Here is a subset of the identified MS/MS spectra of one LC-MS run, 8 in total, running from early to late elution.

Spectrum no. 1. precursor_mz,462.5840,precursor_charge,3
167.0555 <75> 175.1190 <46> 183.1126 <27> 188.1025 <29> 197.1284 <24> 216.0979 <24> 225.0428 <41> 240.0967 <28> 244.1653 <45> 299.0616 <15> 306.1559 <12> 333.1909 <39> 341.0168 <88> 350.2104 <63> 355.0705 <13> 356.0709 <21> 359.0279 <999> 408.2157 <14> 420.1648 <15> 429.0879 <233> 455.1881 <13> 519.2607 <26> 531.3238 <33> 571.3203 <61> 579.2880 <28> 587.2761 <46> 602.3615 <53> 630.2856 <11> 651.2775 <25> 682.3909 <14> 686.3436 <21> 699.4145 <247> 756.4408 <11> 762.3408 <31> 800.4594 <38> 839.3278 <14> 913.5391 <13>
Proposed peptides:
1) NTEQLTPAIRDK (confident)
Annotation:
188.1025  a2
216.0979  b2
350.2104  y6^2
455.1881  b4-H2O
531.3238  y4
602.3615  y5
682.3909  y6-NH3
699.4145  y6
800.4594  y7
913.5391  y8

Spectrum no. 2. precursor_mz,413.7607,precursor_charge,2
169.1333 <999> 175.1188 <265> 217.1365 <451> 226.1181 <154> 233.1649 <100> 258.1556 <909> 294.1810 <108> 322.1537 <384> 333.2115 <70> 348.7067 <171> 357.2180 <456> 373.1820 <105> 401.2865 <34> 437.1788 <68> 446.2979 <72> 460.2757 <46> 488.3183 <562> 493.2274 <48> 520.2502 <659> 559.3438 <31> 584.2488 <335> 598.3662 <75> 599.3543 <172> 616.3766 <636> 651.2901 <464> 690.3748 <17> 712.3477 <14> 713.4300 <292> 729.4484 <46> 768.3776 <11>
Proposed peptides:
1) LPQSILR (confident)
Annotation:
175.1188  y1
348.7067  y6-NH3^2
357.2180  y6^2
401.2865  y3
488.3183  y4
598.3662  y5-H2O
599.3543  y5-NH3
616.3766  y5
713.4300  y6

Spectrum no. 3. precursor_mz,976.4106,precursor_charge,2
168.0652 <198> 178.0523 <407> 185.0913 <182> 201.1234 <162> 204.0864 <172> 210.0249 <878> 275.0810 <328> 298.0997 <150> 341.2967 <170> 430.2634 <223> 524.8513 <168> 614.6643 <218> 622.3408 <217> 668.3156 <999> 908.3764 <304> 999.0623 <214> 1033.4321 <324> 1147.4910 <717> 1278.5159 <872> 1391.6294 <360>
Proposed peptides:
1) NC[Carbamidomethyl]GQTLMNSYDGC[Carbamidomethyl]LYR (probable)
Annotation:
275.0810  b2
668.3156  y5
1033.4321  y8
1147.4910  y9
1278.5159  y10
1391.6294  y11

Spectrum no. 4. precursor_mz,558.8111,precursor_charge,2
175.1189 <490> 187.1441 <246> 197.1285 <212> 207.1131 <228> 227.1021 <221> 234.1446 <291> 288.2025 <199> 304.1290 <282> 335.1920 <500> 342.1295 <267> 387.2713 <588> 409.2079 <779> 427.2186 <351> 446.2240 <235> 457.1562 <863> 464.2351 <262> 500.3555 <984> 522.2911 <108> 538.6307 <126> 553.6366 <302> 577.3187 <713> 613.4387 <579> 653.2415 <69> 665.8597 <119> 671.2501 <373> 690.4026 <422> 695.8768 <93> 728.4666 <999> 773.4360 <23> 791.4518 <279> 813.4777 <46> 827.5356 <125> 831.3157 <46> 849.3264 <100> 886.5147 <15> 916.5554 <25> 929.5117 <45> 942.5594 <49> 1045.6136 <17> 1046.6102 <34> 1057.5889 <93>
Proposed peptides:
1) [Gln->pyro-Glu]-QTLTLLETSK (confident)
Annotation:
234.1446  y2
335.1920  y3
409.2079  b4-H2O
427.2186  b4
446.2240  y4-H2O
464.2351  y4
522.2911  b5-H2O
577.3187  y5
690.4026  y6
773.4360  y7-H2O
791.4518  y7

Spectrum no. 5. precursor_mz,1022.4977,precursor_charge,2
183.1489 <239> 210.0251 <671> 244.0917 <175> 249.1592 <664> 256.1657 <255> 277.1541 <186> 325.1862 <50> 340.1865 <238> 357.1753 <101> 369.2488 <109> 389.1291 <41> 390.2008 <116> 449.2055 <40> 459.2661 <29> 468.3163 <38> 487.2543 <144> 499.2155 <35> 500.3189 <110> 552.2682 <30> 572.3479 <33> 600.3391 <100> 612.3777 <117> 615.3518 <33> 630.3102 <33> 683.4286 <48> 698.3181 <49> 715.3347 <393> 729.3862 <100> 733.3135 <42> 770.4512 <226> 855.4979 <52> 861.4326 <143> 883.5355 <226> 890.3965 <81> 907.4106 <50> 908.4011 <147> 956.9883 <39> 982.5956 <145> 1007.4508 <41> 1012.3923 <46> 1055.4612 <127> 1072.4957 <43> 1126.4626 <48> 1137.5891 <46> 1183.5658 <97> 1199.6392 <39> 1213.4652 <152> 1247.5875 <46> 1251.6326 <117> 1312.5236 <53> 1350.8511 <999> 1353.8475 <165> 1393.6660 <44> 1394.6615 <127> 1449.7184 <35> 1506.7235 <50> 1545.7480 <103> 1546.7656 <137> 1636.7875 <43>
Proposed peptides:
1) YLGDDTKDFKPLEFLEN (probable)
Annotation:
244.0917  y2-H2O
249.1592  a2
277.1541  b2
340.1865  int PLE
357.1753  y3-H2O
389.1291  int GDDT
390.2008  int LEF
449.2055  b4
487.2543  int PLEF
600.3391  int PLEFL
729.3862  int PLEFLE
861.4326  y7
890.3965  b8-H2O
908.4011  b8
1055.4612  b9
1183.5658  b10
1251.6326  y10

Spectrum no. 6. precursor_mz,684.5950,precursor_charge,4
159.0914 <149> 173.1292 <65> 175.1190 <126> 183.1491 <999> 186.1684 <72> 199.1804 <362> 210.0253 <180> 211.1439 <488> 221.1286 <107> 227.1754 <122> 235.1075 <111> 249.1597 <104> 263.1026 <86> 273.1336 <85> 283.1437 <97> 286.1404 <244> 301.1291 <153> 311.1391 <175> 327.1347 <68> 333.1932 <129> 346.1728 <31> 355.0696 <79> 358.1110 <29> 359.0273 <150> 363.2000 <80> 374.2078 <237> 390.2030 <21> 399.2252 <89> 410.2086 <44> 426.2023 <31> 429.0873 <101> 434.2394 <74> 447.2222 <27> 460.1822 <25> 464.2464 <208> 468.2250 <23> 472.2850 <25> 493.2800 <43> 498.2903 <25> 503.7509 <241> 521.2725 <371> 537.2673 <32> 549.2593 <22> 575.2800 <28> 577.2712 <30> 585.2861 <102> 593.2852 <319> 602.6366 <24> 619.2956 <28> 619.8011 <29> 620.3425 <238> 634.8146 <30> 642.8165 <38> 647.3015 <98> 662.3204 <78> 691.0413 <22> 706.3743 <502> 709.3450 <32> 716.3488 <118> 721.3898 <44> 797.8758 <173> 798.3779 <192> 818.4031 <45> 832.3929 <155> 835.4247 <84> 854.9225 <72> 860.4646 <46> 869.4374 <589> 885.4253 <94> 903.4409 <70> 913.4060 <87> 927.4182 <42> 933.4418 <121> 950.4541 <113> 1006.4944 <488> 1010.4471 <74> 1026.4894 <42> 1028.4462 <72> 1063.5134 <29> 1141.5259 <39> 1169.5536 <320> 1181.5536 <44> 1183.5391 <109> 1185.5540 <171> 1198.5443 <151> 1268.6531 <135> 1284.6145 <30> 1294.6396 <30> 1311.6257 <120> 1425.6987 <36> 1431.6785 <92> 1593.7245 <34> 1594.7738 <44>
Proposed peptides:
1) ILGDLVEDDHFGLITFDNTVSTWK (probable)
Annotation:
159.0914  Imm-W
199.1804  a2
227.1754  b2
333.1932  y2
399.2252  b4
434.2394  y3
521.2725  y4
549.2593  y9^2
620.3425  y5
647.3015  b12-H2O^2
721.3898  y6
818.4031  y7-NH3
835.4247  y7
933.4418  y8-NH3
950.4541  y8
1181.5536  y10-NH3
1294.6396  y11-NH3
1311.6257  b12

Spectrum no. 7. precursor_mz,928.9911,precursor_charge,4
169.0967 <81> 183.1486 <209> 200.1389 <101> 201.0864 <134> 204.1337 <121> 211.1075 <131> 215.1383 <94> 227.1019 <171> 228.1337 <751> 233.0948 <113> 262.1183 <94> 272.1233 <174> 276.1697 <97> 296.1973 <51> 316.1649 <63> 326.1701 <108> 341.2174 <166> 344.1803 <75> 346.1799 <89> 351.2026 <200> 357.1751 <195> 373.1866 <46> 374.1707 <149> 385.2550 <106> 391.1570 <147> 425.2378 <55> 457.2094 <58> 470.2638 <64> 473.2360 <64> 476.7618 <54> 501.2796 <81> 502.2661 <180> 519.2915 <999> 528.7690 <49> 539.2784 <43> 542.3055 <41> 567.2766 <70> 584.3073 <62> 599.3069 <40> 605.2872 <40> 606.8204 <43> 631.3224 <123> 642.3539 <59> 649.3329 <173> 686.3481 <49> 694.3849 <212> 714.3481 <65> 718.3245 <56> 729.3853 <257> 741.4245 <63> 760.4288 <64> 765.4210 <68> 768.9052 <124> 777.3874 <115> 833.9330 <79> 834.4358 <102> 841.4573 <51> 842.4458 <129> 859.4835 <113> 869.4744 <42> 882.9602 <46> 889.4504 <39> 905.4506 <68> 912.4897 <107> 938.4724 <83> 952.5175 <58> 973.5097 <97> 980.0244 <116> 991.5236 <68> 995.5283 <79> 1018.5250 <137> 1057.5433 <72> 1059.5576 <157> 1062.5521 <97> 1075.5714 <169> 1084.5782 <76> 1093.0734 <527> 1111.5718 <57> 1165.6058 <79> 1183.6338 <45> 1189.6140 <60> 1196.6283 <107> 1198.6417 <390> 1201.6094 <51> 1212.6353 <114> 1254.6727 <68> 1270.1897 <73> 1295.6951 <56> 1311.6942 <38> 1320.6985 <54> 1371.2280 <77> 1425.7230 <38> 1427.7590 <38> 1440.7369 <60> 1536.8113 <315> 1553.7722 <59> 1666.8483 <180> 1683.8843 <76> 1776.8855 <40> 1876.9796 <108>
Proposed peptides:
1) LNLENFEITMLPIPEFKFPQVHSEVQIPAFGK (confident)
Annotation:
169.0967  int PA
200.1389  a2
204.1337  y2
211.1075  b2-NH3
215.1383  int IT
227.1019  int PE
228.1337  b2
233.0948  int TM
262.1183  int NF
276.1697  int FK
316.1649  int PAF
326.1701  int EIT-H2O
341.2174  b3
344.1803  int EIT
346.1799  int ITM
351.2026  y3
357.1751  int NLE
373.1866  int FPQ
374.1707  int PEF
391.1570  int ENF
470.2638  b4
501.2796  int KFPQ
502.2661  y5-NH3
519.2915  y5
567.2766  b5-NH3
584.3073  b5
606.8204  y11^2
649.3329  int PEFKF
714.3481  b6-NH3
760.4288  y7
768.9052  y14^2
833.9330  y15-NH3^2
834.4358  y15-NH3^2 iso1
842.4458  y15^2
973.5097  b8
980.0244  y17^2
1075.5714  y10
1093.0734  y19^2
1189.6140  b31^3
1201.6094  b20^2
1212.6353  y11
1254.6727  y22^2
1311.6942  y12
1536.8113  y14
1666.8483  y15-NH3
1683.8843  y15

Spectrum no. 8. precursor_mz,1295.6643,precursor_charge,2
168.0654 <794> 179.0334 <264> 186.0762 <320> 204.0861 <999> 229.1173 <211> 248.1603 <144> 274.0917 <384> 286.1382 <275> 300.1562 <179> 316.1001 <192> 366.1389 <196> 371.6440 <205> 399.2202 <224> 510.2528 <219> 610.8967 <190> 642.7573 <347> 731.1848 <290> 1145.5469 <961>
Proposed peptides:
1) VEGIISNSVNFIATPYEFVFDTK (probable)
Annotation:
229.1173  b2
248.1603  y2
286.1382  b3
300.1562  int EGI
399.2202  b4
510.2528  y4
1145.5469  y9

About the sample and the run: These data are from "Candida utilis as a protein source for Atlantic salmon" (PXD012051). The biological material was derived from Salmo salar. The sample: material: blood plasma. The proteins underwent trypsin digestion. The mass spectrometer was Q Exactive.